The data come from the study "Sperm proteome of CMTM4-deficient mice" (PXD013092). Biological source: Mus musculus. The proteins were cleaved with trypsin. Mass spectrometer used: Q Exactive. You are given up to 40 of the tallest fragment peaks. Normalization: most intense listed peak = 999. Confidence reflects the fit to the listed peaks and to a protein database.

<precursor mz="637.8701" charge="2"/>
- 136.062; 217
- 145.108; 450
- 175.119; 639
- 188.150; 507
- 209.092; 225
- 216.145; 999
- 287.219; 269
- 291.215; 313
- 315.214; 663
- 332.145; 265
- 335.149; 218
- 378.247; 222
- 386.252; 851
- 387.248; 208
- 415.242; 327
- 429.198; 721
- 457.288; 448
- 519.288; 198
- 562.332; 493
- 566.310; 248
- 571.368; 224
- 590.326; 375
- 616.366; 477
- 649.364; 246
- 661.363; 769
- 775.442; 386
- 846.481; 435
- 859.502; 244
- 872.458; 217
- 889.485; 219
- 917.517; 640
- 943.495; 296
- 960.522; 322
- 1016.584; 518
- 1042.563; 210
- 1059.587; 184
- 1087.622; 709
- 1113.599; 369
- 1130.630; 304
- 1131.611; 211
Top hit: [iTRAQ4plex]-AVAAR[Deamidated]AAGSTVR
Match probability: 90%
Modifications: an iTRAQ 4-plex tag on the N-terminus and citrullination on R5
Molecular formula: C50[13C]3H95N18[15N]O17
Theoretical neutral mass: 1273.7224 Da
Precursor mass error: +2.5 ppm
Share of listed intensity explained: 48%
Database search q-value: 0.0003
Protein match: Protein transport protein Sec61 subunit beta (Sec61b, Q9CQS8)
Position in protein: 21-32
Species: Mus musculus
Precursor neutral mass: 1273.726 Da
Stretches of unproven order: G8-V11
Annotated peaks: 145.108: cleaved tag; 175.119: y1; 188.150: a1; 216.145: b1; 287.219: a2; 315.214: b2; 386.252: b3; 457.288: b4; 519.288: y5; 590.326: y6; 661.363: y7; 872.458: y9-NH3; 889.485: y9; 943.495: y10-NH3; 960.522: y10; 1042.563: y11-NH3; 1059.587: y11